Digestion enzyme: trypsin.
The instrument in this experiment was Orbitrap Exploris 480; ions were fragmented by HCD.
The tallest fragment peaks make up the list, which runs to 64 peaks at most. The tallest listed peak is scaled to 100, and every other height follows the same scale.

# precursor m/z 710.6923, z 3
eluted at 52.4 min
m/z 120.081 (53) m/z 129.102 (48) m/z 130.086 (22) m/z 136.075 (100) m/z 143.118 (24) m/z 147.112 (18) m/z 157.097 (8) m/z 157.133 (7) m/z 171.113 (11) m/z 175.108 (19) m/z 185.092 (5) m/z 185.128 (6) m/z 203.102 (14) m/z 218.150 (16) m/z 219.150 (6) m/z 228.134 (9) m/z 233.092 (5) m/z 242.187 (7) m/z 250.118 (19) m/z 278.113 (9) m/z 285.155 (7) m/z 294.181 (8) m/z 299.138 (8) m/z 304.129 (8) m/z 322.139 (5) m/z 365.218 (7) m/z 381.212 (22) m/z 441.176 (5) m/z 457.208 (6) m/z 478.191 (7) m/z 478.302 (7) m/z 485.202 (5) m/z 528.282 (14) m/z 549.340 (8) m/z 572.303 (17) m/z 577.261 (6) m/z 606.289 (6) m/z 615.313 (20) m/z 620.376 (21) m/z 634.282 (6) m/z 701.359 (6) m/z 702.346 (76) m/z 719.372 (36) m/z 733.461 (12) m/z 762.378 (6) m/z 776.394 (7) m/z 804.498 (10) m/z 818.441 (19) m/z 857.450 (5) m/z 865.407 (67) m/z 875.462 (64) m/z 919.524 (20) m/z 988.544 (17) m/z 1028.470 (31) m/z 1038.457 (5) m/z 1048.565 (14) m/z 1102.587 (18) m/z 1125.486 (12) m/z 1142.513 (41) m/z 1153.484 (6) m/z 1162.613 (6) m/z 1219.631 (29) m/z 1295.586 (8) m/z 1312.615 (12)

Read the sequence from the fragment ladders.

In neutral form, the 3+ precursor at m/z 710.6923 has a mass of 2129.055 Da.

Here is the y series, read from the C-terminus and starting from water plus a proton (19.018):
y1 147.112: +128.094 = K
y2 218.150: +71.038 = A
y3 381.212: +163.062 = Y
y4 528.282: +147.070 = F
y5 615.313: +87.031 = S
y6 702.346: +87.033 = S
y7 865.407: +163.061 = Y
y8 1028.470: +163.063 = Y
y9 1142.513: +114.043 = N
y11 1312.615: +170.102 = a gap that fits A + V, or G + L/I (order open)
MH+ exceeds the last y ion by 817.45, corresponding to residues left unassigned

b series, read from the N-terminus, beginning at a proton (1.007):
b2 242.187: +241.180 = a gap that fits K + L/I (order open)
b? 572.303: +330.116 = residues left unassigned
b? 719.372: +147.069 = F
b? 818.441: +99.069 = V
b? 875.462: +57.021 = G
b? 988.544: +113.082 = L/I
b? 1102.587: +114.043 = N

Putting the steps together: {241.180}{330.116}FVGLNYYSSFYAK. This is not a full sequence. L is written for L/I.

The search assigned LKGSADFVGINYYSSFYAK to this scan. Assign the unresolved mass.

Gap 241.180 -> LK (241.179)
Gap 330.116 -> GSAD (330.118)
Its calculated mass is 2129.047 Da, and the precursor gives 2129.055.

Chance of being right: 99%
Explained peaks:
120.081,imm. F
129.102,y1-H2O
130.086,y1-NH3
136.075,imm. Y
143.118,int(GI-CO)
147.112,y1
157.097,int(VG)
171.113,int(GI)
218.150,y2
228.134,int(IN)
242.187,b2
250.118,int(NY-CO)
278.113,int(NY)
285.155,int(GIN)
304.129,int(SSF-H2O)
322.139,int(SSF)
381.212,y3
441.176,int(NYY)
485.202,int(YSSF)
528.282,y4
572.303,b6
615.313,y5
701.359,b7-H2O
702.346,y6
719.372,b7
818.441,b8
857.450,b9-H2O
865.407,y7
875.462,b9
988.544,b10
1028.470,y8
1102.587,b11
1125.486,y9-NH3
1142.513,y9
1295.586,y11-NH3
1312.615,y11
Probably mixed in: TTGNEDAIAALAFK (2+), giving b2 203.102, y2 294.181, y3 365.218, y4 478.302, y5 549.340, y6 620.376, y7 733.461, y8 804.498, y9 919.524, y10 1048.565, y11 1162.613, y12 1219.631